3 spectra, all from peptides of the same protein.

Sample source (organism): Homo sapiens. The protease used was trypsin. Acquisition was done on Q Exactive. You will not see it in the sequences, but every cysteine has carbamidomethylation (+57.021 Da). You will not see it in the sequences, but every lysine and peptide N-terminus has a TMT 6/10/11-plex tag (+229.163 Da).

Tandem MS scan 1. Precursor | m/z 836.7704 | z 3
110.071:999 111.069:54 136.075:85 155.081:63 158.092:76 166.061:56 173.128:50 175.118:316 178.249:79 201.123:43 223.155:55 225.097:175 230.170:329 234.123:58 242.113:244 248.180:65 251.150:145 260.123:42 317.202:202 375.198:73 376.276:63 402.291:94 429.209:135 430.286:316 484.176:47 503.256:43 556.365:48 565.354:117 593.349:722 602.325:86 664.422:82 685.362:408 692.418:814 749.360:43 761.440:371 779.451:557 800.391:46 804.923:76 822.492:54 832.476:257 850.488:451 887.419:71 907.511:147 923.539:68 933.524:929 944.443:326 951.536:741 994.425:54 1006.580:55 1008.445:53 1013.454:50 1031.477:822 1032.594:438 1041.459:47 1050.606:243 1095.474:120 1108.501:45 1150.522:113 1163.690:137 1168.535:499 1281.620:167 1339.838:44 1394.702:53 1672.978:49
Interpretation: SLYVSATVILHSGSDM[Oxidation]VQAER - confident
Interpreted peaks: imm. H = 110.07 | imm. Y = 136.08 | y1-NH3 = 158.09 | TV-CO internal = 173.13 | y1 = 175.12 | TV internal = 201.12 | LH-CO internal = 223.16 | HS internal = 225.10 | whole tag = 230.17 | SAT-H2O internal = 242.11 | LH internal = 251.15 | SAT internal = 260.12 | b1 = 317.20 | y3 = 375.20 | a2 = 402.29 | b2 = 430.29 | y4 = 503.26 | a3 = 565.35 | b3 = 593.35 | y5 = 602.33 | a4 = 664.42 | y6-CH4SO = 685.36 | b4 = 692.42 | y6 = 749.36 | b5-H2O = 761.44 | b5 = 779.45 | y7-CH4SO = 800.39 | a6 = 822.49 | b6-H2O = 832.48 | b6 = 850.49 | y8-CH4SO = 887.42 | a7 = 923.54 | b7-H2O = 933.52 | y9-CH4SO = 944.44 | b7 = 951.54 | y9 = 1008.45 | y10-CH4SO = 1031.48 | b8-H2O = 1032.59 | b8 = 1050.61 | y10 = 1095.47 | b9 = 1163.69 | y11-CH4SO = 1168.54 | y12-CH4SO = 1281.62 | y13-CH4SO = 1394.70

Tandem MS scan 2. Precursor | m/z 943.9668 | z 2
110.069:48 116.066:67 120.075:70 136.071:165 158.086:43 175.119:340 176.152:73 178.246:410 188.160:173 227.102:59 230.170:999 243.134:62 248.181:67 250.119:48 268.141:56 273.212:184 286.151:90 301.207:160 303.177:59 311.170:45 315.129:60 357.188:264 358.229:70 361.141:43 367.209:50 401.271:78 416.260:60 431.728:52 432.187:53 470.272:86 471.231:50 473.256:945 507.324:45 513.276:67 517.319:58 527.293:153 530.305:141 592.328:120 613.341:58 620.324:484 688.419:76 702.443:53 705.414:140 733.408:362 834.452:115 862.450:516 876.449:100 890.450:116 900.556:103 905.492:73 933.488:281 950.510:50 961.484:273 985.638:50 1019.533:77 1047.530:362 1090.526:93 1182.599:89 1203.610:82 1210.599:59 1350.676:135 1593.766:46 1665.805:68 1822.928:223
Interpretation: AGDFLEANYM[Oxidation]NLQR - confident
Interpreted peaks: y1 = 175.12 | whole tag = 230.17 | LE internal = 243.13 | a1 = 273.21 | y2-NH3 = 286.15 | b1 = 301.21 | y2 = 303.18 | EAN internal = 315.13 | b2 = 358.23 | y3 = 416.26 | b3 = 473.26 | y4-NH3 = 513.28 | y4 = 530.31 | a4 = 592.33 | y5-CH4SO = 613.34 | b4 = 620.32 | a5 = 705.41 | b5 = 733.41 | a6 = 834.45 | b6 = 862.45 | y7-CH4SO = 890.45 | a7 = 905.49 | b7 = 933.49 | y8-CH4SO = 961.48 | a8 = 1019.53 | b8 = 1047.53 | y9-CH4SO = 1090.53 | a9 = 1182.60 | y10-CH4SO = 1203.61 | b9 = 1210.60 | y11-CH4SO = 1350.68

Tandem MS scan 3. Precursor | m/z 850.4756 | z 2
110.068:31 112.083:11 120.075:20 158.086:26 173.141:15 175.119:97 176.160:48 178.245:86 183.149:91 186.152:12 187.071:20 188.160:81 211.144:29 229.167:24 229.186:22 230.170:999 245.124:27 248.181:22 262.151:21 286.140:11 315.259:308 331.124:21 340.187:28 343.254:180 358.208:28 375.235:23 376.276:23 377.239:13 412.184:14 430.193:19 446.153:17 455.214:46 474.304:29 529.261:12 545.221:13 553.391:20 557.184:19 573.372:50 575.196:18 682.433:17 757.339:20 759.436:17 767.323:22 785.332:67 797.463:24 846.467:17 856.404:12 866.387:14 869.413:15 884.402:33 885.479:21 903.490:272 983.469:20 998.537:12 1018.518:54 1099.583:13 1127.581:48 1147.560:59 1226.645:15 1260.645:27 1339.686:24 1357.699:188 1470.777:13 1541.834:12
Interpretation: IPIEDGSGEVVLSR - confident
Interpreted peaks: y1 = 175.12 | PI-CO internal = 183.15 | GE internal = 187.07 | PI internal = 211.14 | whole tag = 230.17 | y2-NH3 = 245.12 | y2 = 262.15 | GEV internal = 286.14 | a1 = 315.26 | GSGE internal = 331.12 | PIE internal = 340.19 | b1 = 343.25 | y3-NH3 = 358.21 | y3 = 375.24 | PIED internal = 455.21 | y4 = 474.30 | b3 = 553.39 | y5 = 573.37 | b4 = 682.43 | y7 = 759.44 | b5 = 797.46 | y8 = 846.47 | y9-H2O = 885.48 | y9 = 903.49 | b8 = 998.54 | y10 = 1018.52 | a9 = 1099.58 | b9 = 1127.58 | y11 = 1147.56 | b10 = 1226.65 | y12 = 1260.65 | y13-H2O = 1339.69 | y13 = 1357.70

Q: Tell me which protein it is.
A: Complement C3 (C3, P01024).